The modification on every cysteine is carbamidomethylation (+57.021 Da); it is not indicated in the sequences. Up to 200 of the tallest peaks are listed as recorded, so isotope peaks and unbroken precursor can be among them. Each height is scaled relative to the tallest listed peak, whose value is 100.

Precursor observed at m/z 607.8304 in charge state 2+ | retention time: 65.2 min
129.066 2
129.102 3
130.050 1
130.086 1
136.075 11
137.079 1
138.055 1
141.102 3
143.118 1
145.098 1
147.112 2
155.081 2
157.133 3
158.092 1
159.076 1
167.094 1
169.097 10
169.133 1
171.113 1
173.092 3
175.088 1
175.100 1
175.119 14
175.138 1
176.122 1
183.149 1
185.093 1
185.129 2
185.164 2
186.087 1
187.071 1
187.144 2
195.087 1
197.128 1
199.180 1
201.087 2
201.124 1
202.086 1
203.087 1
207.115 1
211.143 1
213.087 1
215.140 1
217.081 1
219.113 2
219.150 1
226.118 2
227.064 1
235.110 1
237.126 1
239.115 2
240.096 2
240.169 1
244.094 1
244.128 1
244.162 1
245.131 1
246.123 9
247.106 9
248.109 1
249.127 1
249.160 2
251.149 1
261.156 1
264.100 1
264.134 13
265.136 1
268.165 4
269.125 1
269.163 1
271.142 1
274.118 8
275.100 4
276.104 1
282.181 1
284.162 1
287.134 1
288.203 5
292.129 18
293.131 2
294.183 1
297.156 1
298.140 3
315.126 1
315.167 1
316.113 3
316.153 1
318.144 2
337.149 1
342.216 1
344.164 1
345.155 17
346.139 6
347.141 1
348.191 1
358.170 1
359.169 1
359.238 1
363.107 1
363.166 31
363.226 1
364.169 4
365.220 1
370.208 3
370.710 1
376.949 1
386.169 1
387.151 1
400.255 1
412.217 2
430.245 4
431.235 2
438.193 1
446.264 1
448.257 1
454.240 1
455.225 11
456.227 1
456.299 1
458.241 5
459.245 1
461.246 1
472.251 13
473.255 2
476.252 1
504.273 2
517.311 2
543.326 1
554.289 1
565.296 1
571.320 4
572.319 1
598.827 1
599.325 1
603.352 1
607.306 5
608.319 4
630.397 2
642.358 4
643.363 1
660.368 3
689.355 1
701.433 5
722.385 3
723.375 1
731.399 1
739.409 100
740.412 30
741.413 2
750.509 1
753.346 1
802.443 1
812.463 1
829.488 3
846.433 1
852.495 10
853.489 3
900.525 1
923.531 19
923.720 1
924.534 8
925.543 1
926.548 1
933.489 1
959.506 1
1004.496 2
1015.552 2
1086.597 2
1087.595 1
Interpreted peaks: y1 at 175.119; y4 at 472.251; y5 at 571.320; y6 at 642.358; y7 at 739.409; y7²⁺ at 370.208; y8 at 852.495; y9 at 923.531; y10 at 1086.597; b2 at 292.129; b3 at 363.166; b4 at 476.252; y1-NH3 at 158.092; y2-NH3 at 287.134; y3-NH3 at 358.170; y4-H2O at 454.240; y4-NH3 at 455.225; y5-NH3 at 554.289; y7-NH3 at 722.385; b2-H2O at 274.118; b2-NH3 at 275.100; b3-H2O at 345.155; b3-NH3 at 346.139; b4-H2O at 458.241; a2 at 264.134; a4 at 448.257; p-H2O²⁺ at 598.827; int PA-CO at 141.102; int AV-CO at 143.118; int AI-CO at 157.133; int PA at 169.097; int VP-CO at 169.133; int AV at 171.113; int AE-CO at 173.092; int IP-CO at 183.149; int AI at 185.129; int VP at 197.128; int AE at 201.087; int IP at 211.143; int PAV at 268.165; int AIP at 282.181; int PAE at 298.140; int YAI at 348.191; int PAVP at 365.220; int PAVPAE at 565.296; immonium Y at 136.075; immonium Y isotope at 137.079; y1 isotope at 176.122; a2 isotope at 265.136; b2-NH3 isotope at 276.104; b2 isotope at 293.131; b3-NH3 isotope at 347.141; b3 isotope at 364.169; y7²⁺ isotope at 370.710; y4-NH3 isotope at 456.227; b4-H2O isotope at 459.245; y4 isotope at 473.255; y5 isotope at 572.319; y6 isotope at 643.363; y7 isotope at 740.412; y7 2nd isotope at 741.413; y9 isotope at 924.534; y9 2nd isotope at 925.543; y9 3rd isotope at 926.548; y10 isotope at 1087.595
First choice: QYAIPAVPAER, probability 99%
Modified residues: none
Chemical formula: C55H87N15O16
Calculated monoisotopic mass: 1213.6455 Da
Bonds covered: 8 of 10
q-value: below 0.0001
From protein: Carbohydrate kinase, PfkB family (Rmet_3069, Q1LIT5)
Protein positions: 237-247
Taxon: Cupriavidus metallidurans
Precursor neutral mass: 1213.646 Da
Order taken from the database: P8-E10

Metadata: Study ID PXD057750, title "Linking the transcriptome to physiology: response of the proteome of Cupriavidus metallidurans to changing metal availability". The biological source of the sample is Cupriavidus metallidurans CH34. Sample details: medium: Tris-buffered mineral salt medium with sodium gluconate. Enzyme used for proteolysis: trypsin. Spectra from Orbitrap Exploris 480, fragmentation method HCD.